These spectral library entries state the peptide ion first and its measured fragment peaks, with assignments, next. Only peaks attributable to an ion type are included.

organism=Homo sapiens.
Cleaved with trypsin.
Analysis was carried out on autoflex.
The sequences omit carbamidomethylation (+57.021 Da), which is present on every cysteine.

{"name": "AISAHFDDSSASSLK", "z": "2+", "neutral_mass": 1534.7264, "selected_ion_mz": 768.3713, "msms": [[434.256, 21, "y4"], [480.261, 21, "b5"], [595.261, 17, "b12(2+)"], [597.275, 100, "y11(2+)"], [632.798, 28, "y12(2+)"], [633.297, 31, "y12(2+) 13C"], [676.311, 68, "y13(2+)"], [676.813, 74, "y13(2+) 13C"], [759.354, 51, "parent-18(2+)"], [857.387, 27, "b8"], [909.422, 12, "y9"], [1056.477, 19, "y10"], [1193.531, 18, "y11"], [1276.523, 17, "b13"]]}
ID confidence: 0.99

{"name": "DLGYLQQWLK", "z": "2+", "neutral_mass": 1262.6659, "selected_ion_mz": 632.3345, "msms": [[201.121, 7, "a2"], [286.136, 17, "b3"], [421.204, 10, "a4"], [449.202, 16, "b4"], [574.328, 23, "y4"], [623.337, 7, "parent-18(2+)"], [685.357, 7, "y5-17"], [702.391, 61, "y5"], [815.478, 100, "y6"], [978.530, 18, "y7"], [1035.556, 69, "y8"]]}
ID confidence: 0.99